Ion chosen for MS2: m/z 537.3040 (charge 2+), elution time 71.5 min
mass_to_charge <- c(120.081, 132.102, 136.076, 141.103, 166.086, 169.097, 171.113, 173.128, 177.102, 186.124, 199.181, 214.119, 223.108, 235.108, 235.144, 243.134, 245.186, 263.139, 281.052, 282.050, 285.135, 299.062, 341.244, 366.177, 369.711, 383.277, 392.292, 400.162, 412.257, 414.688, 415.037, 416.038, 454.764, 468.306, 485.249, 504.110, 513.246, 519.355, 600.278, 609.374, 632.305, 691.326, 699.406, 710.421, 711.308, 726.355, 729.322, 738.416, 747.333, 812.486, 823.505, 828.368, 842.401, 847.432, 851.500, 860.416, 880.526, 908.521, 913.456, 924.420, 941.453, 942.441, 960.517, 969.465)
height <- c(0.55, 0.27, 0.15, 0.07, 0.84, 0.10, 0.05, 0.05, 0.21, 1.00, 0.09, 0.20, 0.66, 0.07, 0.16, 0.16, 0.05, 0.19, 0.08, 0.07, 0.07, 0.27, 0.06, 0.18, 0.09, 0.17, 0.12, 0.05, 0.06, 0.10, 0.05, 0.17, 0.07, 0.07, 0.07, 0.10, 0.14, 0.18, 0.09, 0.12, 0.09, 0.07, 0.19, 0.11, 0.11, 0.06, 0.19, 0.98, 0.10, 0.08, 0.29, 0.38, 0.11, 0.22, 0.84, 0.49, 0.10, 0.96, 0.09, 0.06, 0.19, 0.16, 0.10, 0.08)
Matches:
1) ILRPEELGF, 99%
PTMs: none
Theoretical neutral mass: 1072.5917 Da
Precursor mass error: +1.6 ppm
Matched intensity: 49%
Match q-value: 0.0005
From protein: ATP-dependent RNA helicase DDX18 (DDX18, Q9NVP1)
Position in protein: 529-537
Organism: Homo sapiens
Neutral mass: 1072.593 Da
Peak annotations: imm F (120.081), y1 (166.086), internal LG (171.113), a2 (199.181), y2 (223.108), internal EL (243.134), b6 2+ (369.711), b3 (383.277), b8 2+ (454.764), b5 (609.374), y6 (691.326), a6 (710.421), b6 (738.416), a7 (823.505), y7 (847.432), b7 (851.500), a8 (880.526), b8 (908.521), y8 (960.517)
Probably co-isolated: NVLDHFSEL (2+), giving y1 (132.102), b2 (214.119), y5 (632.305), b6 (726.355), y6 (747.333), y7 (860.416)

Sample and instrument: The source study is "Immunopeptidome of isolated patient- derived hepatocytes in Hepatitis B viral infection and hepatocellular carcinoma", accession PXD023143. Sampled organism(s): Homo sapiens. Sample details: extract: HLA-I bound peptides (immunoprecipitation). The experiment did not involve protease digestion of the sample. MS/MS on Orbitrap Fusion Lumos, fragmentation by HCD.